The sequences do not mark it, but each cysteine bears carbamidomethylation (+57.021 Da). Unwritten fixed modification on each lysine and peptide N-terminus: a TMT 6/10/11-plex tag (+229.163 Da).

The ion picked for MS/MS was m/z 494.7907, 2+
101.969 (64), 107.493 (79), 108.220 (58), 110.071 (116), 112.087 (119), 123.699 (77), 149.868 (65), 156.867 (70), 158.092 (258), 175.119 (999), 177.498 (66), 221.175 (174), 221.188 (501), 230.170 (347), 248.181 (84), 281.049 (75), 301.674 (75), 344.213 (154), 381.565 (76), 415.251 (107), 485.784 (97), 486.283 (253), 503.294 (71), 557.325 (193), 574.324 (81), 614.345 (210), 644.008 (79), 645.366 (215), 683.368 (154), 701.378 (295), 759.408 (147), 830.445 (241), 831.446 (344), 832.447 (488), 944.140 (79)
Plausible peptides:
  NAAAGSLR (0.99)
PTMs: only the fixed ones; Formula: C38[13C]4H74N13[15N]O13; Theoretical neutral mass: 987.5664 Da; Precursor mass error: +0.4 ppm; Matched intensity: 53%; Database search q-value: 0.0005; Protein: DNA ligase (ligA, A0ABX6ND56); Species: Oceanidesulfovibrio marinus; Measured neutral mass: 987.567 Da; Order taken from the database: none
Fragment ions: 112.087 (immonium R-NH3), 158.092 (y1-NH3), 175.119 (y1), 230.170 (whole tag), 344.213 (b1), 415.251 (b2), 485.784 (prec-H2O²⁺), 486.283 (b3), 503.294 (y5), 557.325 (b4), 614.345 (b5), 645.366 (y7), 683.368 (b6-H2O), 701.378 (b6)

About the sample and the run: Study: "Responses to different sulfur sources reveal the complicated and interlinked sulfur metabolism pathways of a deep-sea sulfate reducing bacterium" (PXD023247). Species: Oceanidesulfovibrio marinus. Sample details: run type: fraction series; strain: CS1; material: cells. Proteins were proteolysed with trypsin. Instrument and fragmentation method: Q Exactive Plus, HCD.